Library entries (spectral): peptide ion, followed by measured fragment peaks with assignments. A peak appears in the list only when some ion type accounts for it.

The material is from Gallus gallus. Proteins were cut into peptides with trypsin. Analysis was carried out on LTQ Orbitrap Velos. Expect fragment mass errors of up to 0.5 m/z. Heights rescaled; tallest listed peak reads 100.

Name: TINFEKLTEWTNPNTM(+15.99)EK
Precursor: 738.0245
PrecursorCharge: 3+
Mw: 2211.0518
peaks:
  524.29: 30  # y4+
  568.73: 32  # y9++
  588.51: 21  # b5-NH3+
  605.41: 40  # b5+
  632.23: 31  # b10++
  682.45: 62  # b11++
  832.48: 32  # y7-NH3+
  845.24: 33  # b14++
  849.50: 100  # y7+
  850.64: 55  # y7+ iso1
  947.70: 42  # b8+
  950.56: 25  # y8+
  999.46: 70  # y16++
  1076.70: 49  # b9+
Estimated confidence: 0.99

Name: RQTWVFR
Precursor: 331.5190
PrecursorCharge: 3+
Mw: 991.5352
peaks:
  159.10: 4  # imm W
  175.07: 10  # y1+
  277.57: 43  # b4-H2O++
  285.18: 27  # b2+
  286.72: 100  # b4++
  304.65: 22  # y4++
  386.30: 9  # b3+
  421.23: 67  # y3+
  572.41: 14  # b4+
Estimated confidence: 0.90

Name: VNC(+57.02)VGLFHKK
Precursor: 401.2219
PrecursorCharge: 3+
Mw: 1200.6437
peaks:
  197.08: 4  # b2-NH3+
  214.03: 7  # b2+
  365.27: 18  # y6++
  374.17: 6  # b3+
  375.02: 1  # b3+ iso1
  414.93: 13  # y7++
  486.15: 16  # y8-NH3++ or y8-H2O++
  494.98: 91  # y8++
  528.52: 3  # b9++
  552.05: 100  # y9++
  559.44: 2  # y4+
Estimated confidence: 0.99

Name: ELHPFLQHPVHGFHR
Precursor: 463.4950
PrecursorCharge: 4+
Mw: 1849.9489
peaks:
  175.22: 4  # y1+
  312.16: 4  # y2+
  327.25: 8  # y5++
  362.20: 21  # b3-H2O+
  363.14: 5  # b3-H2O+ iso1
  380.24: 3  # b3+
  425.30: 26  # y7++
  491.54: 100  # y12+++
  493.99: 13  # y8++
  516.36: 7  # y4+
  517.48: 3  # y4+ iso1
  537.25: 15  # y13+++
  614.52: 9  # y10++
  659.65: 8  # b11-H2O++
Estimated confidence: 0.99